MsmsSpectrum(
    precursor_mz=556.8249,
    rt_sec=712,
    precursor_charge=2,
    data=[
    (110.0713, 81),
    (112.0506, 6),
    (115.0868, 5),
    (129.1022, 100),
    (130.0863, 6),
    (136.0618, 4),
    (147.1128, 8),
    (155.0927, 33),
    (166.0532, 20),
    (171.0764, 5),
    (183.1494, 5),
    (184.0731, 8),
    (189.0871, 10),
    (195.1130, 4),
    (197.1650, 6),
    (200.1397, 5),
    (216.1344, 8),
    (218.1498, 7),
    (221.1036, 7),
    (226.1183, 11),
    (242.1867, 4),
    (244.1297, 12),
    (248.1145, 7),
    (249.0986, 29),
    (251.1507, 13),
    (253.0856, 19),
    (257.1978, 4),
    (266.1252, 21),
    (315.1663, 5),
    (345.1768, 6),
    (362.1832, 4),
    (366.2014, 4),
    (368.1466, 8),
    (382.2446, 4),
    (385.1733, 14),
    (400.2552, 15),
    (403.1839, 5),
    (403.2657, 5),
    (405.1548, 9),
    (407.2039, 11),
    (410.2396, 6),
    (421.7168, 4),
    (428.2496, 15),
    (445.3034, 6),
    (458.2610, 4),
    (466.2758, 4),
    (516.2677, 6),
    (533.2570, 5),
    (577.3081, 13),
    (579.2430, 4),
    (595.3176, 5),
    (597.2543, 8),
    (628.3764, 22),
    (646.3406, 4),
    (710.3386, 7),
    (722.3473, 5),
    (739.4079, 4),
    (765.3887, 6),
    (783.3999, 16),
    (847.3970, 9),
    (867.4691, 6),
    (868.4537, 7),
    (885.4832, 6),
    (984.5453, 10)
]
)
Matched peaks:
m/z 147.11: y1
m/z 218.15: y2
m/z 403.27: y4
m/z 628.38: y6
m/z 885.48: y8
m/z 984.55: y9
m/z 129.10: y1-H2O
m/z 130.09: y1-NH3
m/z 200.14: y2-H2O
m/z 739.41: y7-H2O
m/z 867.47: y8-H2O
m/z 868.45: y8-NH3
Possible peptides:
1. KVQEPQGKAK (probable)
PTMs: none
Chemical formula: C48H85N15O15
Precursor mass error: +0.3 ppm
Protein match: Vitamin K epoxide reductase complex subunit 1 (VKORC1, Q9BQB6)
Residues the ladder does not order: Q3-E4, P5-Q6, G7-K8
Likely co-fragmented peptide: HQHLSKESM[Oxidation]/2 at m/z 556.76, with y1 166.05, y2 253.09, b2 266.13, b3 403.18, b4 516.27, y5 597.25, y6 710.34, y7 847.40

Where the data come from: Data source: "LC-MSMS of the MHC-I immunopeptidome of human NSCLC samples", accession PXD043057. Source organism: Homo sapiens. Sample conditions: material: lung tumor tissue; clinical group: non-small cell lung carcinoma; extract: MHC class I immunoprecipitation (W6/32), eluted peptides. Protease: none. Acquisition was done on orbitrap.